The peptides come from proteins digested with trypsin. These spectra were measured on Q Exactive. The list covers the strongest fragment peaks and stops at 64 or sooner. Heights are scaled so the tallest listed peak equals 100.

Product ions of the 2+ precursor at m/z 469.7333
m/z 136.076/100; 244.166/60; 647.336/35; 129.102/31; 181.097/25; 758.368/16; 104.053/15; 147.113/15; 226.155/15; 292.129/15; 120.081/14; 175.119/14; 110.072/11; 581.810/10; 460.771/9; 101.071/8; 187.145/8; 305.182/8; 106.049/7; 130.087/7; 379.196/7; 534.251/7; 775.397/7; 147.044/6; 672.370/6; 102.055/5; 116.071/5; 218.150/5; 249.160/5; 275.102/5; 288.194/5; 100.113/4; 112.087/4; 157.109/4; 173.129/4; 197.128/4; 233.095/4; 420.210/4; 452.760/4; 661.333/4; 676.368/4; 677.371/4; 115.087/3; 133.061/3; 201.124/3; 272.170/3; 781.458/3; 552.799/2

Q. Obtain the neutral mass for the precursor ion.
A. 937.452 Da, from (m/z − 1.00728) × 2.

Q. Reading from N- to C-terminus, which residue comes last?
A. K, that is, lysine.

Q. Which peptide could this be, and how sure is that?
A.
* YQLNDSAK, 99%

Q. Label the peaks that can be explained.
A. {"101.071": "Q immonium", "129.102": "y1-18", "130.087": "y1-17", "136.076": "Y immonium", "147.113": "y1", "201.124": "y2-17", "218.150": "y2", "275.102": "b2-17", "292.129": "b2", "305.182": "y3", "379.196": "y7-18(2+)", "420.210": "y4", "534.251": "y5", "647.336": "y6", "758.368": "y7-17", "775.397": "y7"}

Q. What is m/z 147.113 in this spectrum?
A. Peak at m/z 147.113, assigned y1: the last residue (K), charge 1+.

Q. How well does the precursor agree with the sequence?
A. The m/z calculates to 469.7325, so the error is +1.6 ppm.